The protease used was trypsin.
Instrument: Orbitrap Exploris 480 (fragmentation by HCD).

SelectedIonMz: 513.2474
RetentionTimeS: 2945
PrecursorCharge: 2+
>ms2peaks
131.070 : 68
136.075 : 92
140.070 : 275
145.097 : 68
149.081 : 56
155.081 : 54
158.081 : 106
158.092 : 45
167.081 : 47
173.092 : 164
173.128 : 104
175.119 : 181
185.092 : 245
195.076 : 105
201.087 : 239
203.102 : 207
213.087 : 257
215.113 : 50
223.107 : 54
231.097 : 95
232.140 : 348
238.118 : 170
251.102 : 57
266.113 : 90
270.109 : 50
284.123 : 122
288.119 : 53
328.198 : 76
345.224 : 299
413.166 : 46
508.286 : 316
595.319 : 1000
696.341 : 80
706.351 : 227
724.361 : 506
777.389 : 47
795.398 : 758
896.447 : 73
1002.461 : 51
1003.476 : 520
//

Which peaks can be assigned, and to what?
175.119 y1 | 232.140 y2 | 345.224 y3 | 508.286 y4 | 595.319 y5 | 724.361 y6 | 795.398 y7 | 896.447 y8 | 231.097 b2 | 158.092 y1-17 | 215.113 y2-17 | 328.198 y3-17 | 706.351 y6-18 | 777.389 y7-18 | 213.087 b2-18 | 284.123 b3-18 | 413.166 b4-18 | 203.102 a2 | 145.097 TA-28 internal | 155.081 TA-18 internal | 173.092 TA internal | 201.087 AE internal | 223.107 SY-28 internal | 251.102 SY internal | 270.109 AES-18 internal | 288.119 AES internal | 136.075 immonium Y

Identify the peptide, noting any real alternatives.
  ETAESYLGR: firm, 99%

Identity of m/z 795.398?
m/z 795.398 is due to y7, that is, the last 7 residues (AESYLGR), charge 1+.

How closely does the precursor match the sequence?
Since the calculated m/z is 513.2485, the error works out to -2.2 ppm.